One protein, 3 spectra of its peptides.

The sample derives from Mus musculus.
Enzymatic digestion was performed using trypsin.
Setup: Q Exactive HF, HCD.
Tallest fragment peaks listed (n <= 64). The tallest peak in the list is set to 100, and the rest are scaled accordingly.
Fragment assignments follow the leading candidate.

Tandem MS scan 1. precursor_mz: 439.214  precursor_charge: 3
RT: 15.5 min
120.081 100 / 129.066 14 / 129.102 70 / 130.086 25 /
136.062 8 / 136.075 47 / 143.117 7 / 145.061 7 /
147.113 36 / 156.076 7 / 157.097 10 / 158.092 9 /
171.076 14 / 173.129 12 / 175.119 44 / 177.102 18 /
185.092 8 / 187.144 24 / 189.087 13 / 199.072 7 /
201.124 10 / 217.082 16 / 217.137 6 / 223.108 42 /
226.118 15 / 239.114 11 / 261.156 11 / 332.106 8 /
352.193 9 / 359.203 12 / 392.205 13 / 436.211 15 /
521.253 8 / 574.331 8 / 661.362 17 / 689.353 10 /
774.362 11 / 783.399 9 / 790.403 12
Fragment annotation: 147.113 (y(1)), 261.156 (y(2)), 574.331 (y(5)), 689.353 (y(6)), 790.403 (y(7)), 129.066 (b(2)), 129.102 (y(1)-18), 130.086 (y(1)-17), 120.081 (immonium F), 136.075 (immonium Y)
What it could be: {"AGFSYTDANKNK": "99%"}

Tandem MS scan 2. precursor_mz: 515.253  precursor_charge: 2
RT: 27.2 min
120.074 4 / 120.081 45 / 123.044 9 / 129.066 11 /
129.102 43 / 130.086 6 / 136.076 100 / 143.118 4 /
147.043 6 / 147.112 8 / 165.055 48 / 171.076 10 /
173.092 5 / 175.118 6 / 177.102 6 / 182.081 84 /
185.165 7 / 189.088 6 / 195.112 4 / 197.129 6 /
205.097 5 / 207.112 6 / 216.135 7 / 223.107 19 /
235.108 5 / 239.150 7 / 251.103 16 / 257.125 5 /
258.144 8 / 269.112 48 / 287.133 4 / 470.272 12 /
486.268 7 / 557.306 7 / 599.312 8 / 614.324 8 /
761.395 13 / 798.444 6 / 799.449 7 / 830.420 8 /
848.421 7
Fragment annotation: 182.081 (y(1)), 269.112 (y(2)), 486.268 (b(5)), 557.306 (b(6)), 614.324 (b(7)), 761.395 (b(8)), 848.421 (b(9)), 251.103 (y(2)-18), 830.420 (b(9)-18), 129.066 (int(AG)), 177.102 (int(GF-28)), 205.097 (int(GF)), 207.112 (int(FS-28)), 235.108 (int(FS)), 257.125 (int(GQA)), 287.133 (int(TGQ)), 120.081 (immonium F), 136.076 (immonium Y)
What it could be: {"KTGQAAGFSY": "99%"}

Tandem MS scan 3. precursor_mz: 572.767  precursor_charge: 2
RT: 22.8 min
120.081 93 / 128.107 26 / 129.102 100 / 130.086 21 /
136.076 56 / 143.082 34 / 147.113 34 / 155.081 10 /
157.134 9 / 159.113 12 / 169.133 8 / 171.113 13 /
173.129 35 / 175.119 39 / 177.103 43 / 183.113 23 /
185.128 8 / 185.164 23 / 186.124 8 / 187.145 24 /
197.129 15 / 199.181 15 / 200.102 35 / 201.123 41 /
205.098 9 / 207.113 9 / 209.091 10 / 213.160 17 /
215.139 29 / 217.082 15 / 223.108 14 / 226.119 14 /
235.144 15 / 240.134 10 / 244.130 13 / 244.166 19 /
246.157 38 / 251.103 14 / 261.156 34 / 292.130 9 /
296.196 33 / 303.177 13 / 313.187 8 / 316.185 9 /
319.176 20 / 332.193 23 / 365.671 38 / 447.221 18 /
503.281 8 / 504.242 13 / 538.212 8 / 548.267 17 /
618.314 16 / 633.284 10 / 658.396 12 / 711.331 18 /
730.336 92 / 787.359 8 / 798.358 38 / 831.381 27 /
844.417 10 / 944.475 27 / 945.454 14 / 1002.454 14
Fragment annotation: 147.113 (y(1)), 261.156 (y(2)), 332.193 (y(3)), 447.221 (y(4)), 548.267 (y(5)), 711.331 (y(6)), 798.358 (y(7)), 1002.454 (y(9)), 143.082 (b(2)), 200.102 (b(3)), 129.102 (y(1)-18), 130.086 (y(1)-17), 244.130 (y(2)-17), 292.130 (int(GFS)), 120.081 (immonium F), 136.076 (immonium Y)
What it could be: {"AAGFSYTDANK": "99%"}

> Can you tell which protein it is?
Cytochrome c, somatic (Cycs, P62897).

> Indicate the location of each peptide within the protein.
KTGQAAGFSY (40-49), AAGFSYTDANK (44-54), AGFSYTDANKNK (45-56).

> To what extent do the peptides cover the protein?
In residues: 17 of 105, or 16%.